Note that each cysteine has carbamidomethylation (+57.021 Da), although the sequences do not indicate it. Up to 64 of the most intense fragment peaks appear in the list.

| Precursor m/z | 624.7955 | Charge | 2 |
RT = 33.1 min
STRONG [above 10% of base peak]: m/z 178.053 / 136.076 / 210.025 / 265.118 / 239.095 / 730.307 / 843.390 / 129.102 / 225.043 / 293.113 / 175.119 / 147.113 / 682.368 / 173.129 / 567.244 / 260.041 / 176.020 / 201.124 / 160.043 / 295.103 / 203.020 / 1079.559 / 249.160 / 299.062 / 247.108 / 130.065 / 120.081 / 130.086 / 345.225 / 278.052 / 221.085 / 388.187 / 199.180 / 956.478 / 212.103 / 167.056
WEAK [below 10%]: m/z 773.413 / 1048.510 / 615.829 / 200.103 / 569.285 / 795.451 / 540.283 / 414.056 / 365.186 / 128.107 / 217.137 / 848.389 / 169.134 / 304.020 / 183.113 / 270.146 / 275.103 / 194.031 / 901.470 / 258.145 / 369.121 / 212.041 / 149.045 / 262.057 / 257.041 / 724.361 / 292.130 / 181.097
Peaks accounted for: 147.113 (y1 +K), 365.186 (y3 +SM), 567.244 (y5 +SD), 730.307 (y6 +Y), 843.390 (y7 +L), 956.478 (y8 +I), 293.113 (b2 +EY), 129.102 (y1-H2O), 130.086 (y1-NH3), 275.103 (b2-H2O), 388.187 (b3-H2O), 265.118 (a2), 136.076 (imm(Y))
Best match: EYILYSDSMK
Confidence: 0.99
Modifications: none
Chemical formula: C56H85N11O19S
Calculated mass: 1247.5744 Da
Precursor mass error: +1.6 ppm
Bond coverage: 6 of 9
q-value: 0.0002
Taxon: Homo sapiens
Probably mixed in: REPWLLPSQHNDIIR, 3+, precursor 625.34. Ions: 175.119 (y1), 569.285 (b4), 682.368 (b5), 795.451 (b6), 1079.559 (y9)

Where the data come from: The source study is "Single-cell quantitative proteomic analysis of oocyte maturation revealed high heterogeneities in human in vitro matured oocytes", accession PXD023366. Species sampled: Homo sapiens. The sample: material: oocyte (single cell); time: germinal vesicle stage; treatment: none (immature). Proteins were digested with trypsin. The fragmentation method was HCD, and the measurements were made on Q Exactive HF.